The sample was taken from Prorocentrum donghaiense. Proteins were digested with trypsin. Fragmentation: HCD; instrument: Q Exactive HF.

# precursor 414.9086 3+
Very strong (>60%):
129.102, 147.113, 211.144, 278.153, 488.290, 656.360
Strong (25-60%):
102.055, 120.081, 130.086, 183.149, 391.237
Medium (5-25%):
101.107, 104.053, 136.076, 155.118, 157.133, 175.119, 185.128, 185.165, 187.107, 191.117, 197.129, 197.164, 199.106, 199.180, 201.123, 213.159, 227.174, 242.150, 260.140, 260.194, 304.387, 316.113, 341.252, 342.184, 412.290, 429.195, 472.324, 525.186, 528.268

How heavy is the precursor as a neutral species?
Neutral mass: 1241.704 Da; formula: (m/z − 1.00728) × 3.

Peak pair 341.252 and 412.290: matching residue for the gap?
The two peaks differ by 71.038; this matches alanine (A), residue mass 71.037.

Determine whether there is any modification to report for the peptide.
Nope.

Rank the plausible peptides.
KVLAEDVPLMK (0.99)

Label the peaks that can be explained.
a1 (101.107) | imm E (102.055) | imm M (104.053) | y1-H2O (129.102) | y1-NH3 (130.086) | y1 (147.113) | int(LA-CO) (157.133) | int(LA) (185.128) | int(VL-CO) (185.165) | int(VP) (197.129) | b2-NH3 (211.144) | int(VL) (213.159) | y2-H2O (260.140) | y2 (278.153) | int(AED) (316.113) | b3 (341.252) | int(PLM) (342.184) | y3 (391.237) | b4 (412.290) | int(LAED) (429.195) | y4 (488.290) | b6 (656.360)

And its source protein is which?
Thioredoxin domain-containing protein (PCOR1329_LOCUS60672, A0ABN9VS78, Prorocentrum cordatum), residues 478 to 488; the same sequence is also encoded elsewhere (other genes: 1).